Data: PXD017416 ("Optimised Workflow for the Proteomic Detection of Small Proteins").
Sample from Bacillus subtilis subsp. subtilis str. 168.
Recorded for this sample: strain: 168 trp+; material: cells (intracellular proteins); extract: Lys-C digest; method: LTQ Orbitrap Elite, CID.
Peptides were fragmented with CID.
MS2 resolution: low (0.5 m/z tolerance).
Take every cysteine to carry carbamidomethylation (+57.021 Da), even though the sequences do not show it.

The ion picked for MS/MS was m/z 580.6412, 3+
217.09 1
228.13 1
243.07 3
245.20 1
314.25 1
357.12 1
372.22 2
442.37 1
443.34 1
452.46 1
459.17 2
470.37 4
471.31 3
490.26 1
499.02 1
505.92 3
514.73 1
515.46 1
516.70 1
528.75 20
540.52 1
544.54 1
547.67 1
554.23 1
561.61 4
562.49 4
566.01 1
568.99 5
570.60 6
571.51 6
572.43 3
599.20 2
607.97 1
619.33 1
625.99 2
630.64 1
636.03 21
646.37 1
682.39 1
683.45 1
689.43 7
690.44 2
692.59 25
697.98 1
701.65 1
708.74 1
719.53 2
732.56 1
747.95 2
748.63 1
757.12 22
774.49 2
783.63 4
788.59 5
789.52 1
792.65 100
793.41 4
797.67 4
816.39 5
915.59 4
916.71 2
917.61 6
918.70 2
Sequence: GVAELMEAGRHVLTEK
ID confidence: secure, 99%
Other contenders: none close
PTMs: none | Elemental formula: C74H126N22O24S | Matched intensity: 65% | Protein match: Urease subunit gamma (ureA, P75030) | Measured neutral mass: 1738.902 Da | Residues whose order the peaks leave open: G1-V2, A8-V12, L13-E15
Annotated peaks: y9^2+ 505.92; y14^3+ 528.75; y10^2+ 570.60; b12^2+ 625.99; y11^2+ 636.03; y12^2+ 692.59; y13-18^2+ 747.95; y13^2+ 757.12; b15-18^2+ 788.59; y14^2+ 792.65; b15^2+ 797.67